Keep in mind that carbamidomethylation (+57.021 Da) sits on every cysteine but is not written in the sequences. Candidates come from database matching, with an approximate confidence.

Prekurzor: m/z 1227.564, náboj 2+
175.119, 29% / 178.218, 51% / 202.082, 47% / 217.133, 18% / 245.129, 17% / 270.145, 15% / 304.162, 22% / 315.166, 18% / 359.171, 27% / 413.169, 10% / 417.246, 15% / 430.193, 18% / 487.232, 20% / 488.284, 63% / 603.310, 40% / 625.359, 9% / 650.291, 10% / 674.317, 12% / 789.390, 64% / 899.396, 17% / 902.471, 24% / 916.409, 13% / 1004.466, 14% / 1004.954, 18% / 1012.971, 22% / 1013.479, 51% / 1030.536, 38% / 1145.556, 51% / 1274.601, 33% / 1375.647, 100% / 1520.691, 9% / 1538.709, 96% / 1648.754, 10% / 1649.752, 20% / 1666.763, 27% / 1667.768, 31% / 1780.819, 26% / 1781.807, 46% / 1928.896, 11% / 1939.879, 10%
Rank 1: SNLDPFNQYTEDQIWDALER (99%)
Cleavages seen: 17 of 19; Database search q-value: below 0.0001; Protein's organism: Homo sapiens; Precursor neutral mass: 2453.113 Da
Interpreted peaks:
- y1, 175.12
- b2, 202.08
- internal-PF-CO, 217.13
- internal-PF, 245.13
- y2, 304.16
- b3, 315.17
- internal-PFN, 359.17
- b4-NH3, 413.17
- y3, 417.25
- b4, 430.19
- internal-PFNQ, 487.23
- y4, 488.28
- y5, 603.31
- internal-PFNQY, 650.29
- b6, 674.32
- y6, 789.39
- b8-NH3, 899.40
- y7, 902.47
- b8, 916.41
- y16-NH3^2, 1004.47
- y16^2, 1012.97
- y16^2 isotope, 1013.48
- y8, 1030.54
- y9, 1145.56
- y10, 1274.60
- y11, 1375.65
- y12-H2O, 1520.69
- y12, 1538.71
- y13-H2O, 1648.75
- y13-NH3, 1649.75
- y13, 1666.76
- y13 isotope, 1667.77
- y14, 1780.82
- y14 isotope, 1781.81

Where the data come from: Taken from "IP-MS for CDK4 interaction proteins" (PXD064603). Sample: Homo sapiens. The sample: strain: HEK-293T; material: cells; genotype: Flag empty vector; treatment: anti-Flag immunoprecipitation; time: 48 h after transfection; extract: Flag M2-agarose pull-down, SDS-PAGE. Protease for the digest: trypsin. The peptide ions were fragmented by HCD; the mass spectrometer was Orbitrap Fusion Lumos.